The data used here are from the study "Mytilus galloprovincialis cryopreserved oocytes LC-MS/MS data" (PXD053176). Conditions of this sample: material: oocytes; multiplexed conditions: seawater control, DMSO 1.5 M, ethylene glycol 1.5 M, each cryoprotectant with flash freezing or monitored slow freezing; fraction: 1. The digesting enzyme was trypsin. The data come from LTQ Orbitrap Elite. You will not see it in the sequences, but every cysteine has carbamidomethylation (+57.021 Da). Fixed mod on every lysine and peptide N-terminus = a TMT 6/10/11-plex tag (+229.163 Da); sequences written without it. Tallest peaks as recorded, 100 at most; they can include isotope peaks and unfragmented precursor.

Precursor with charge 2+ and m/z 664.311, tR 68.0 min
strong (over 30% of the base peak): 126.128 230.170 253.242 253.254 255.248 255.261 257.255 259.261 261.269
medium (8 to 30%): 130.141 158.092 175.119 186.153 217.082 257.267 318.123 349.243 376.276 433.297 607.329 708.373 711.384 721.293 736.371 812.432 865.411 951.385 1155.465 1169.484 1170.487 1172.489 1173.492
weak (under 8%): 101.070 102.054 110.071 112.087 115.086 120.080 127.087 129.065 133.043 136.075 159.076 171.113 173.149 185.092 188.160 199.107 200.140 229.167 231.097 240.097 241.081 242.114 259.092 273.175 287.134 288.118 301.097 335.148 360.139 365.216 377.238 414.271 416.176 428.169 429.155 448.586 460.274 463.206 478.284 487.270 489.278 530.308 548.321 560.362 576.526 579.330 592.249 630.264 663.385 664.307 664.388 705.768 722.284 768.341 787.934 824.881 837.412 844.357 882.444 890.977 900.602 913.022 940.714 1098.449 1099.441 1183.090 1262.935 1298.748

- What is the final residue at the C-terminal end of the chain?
  R (arginine).

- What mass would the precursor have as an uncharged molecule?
  Evaluating 2 × (m/z − 1.00728) gives 1326.607 Da.

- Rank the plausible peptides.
  #1 FTEEEQCR, probability 99%

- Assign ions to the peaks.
  230.170 -> tag ion | 126.128 -> reporter | 130.141 -> reporter | 175.119 -> y1 | 607.329 -> b3 | 736.371 -> b4 | 158.092 -> y1-NH3 | 318.123 -> y2-NH3 | 951.385 -> y7 | 721.293 -> y5 | 349.243 -> a1 | 865.411 -> b5 | 708.373 -> a4 | 592.249 -> y4 | 377.238 -> b1 | 463.206 -> y3 | 133.043 -> imm C(cam) | 837.412 -> a5 | 335.148 -> y2 | 102.054 -> imm E | 101.070 -> imm Q | 664.307 -> precursor 2+ | 478.284 -> b2 | 120.080 -> imm F | 460.274 -> b2-H2O | 579.330 -> a3 | 112.087 -> imm R-NH3 | 288.118 -> y4-NH3 2+